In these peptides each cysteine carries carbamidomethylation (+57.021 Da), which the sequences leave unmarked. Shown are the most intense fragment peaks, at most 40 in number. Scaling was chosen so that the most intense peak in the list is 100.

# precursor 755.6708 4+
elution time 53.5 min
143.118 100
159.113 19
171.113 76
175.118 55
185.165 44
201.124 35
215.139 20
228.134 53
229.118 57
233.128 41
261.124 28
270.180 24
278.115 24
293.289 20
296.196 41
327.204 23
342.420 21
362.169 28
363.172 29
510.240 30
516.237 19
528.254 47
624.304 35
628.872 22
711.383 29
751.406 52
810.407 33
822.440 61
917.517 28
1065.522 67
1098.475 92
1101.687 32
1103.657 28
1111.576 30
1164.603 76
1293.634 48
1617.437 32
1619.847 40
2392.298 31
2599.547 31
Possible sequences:
- AVVEALPRPVPGITPTKEVNEAYVNISR	probable, 90%
PTMs: none | Monoisotopic mass: 3018.6502 Da | Share of listed intensity explained: 53% | Bonds covered: 10 of 27 | Protein's organism: Madurella mycetomatis | Measured neutral mass: 3018.654 Da
Peak assignments:
ion	m/z
y1	175.118
y6	751.406
y7	822.440
y9	1065.522
y10	1164.603
y11	1293.634
y12++	711.383
y14	1619.847
y25+++	917.517
b2	171.113
b3	270.180
a2	143.118
int(IS)	201.124
int(IT)	215.139
int(NI)	228.134
int(VE)	229.118
int(PTK)	327.204

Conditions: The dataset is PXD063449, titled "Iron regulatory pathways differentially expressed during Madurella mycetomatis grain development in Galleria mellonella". Material from Madurella mycetomatis was analysed. Recorded for this sample: strain: MM55; material: mycelia; treatment: iron limitation; time: 7 days; medium: iron-deplete yeast nitrogen base with glucose and glutamine, pH 6.5; extract: SDS lysate, FASP tryptic digest. Proteins were cut into peptides with trypsin. Precursors were fragmented using HCD; instrument: Q Exactive.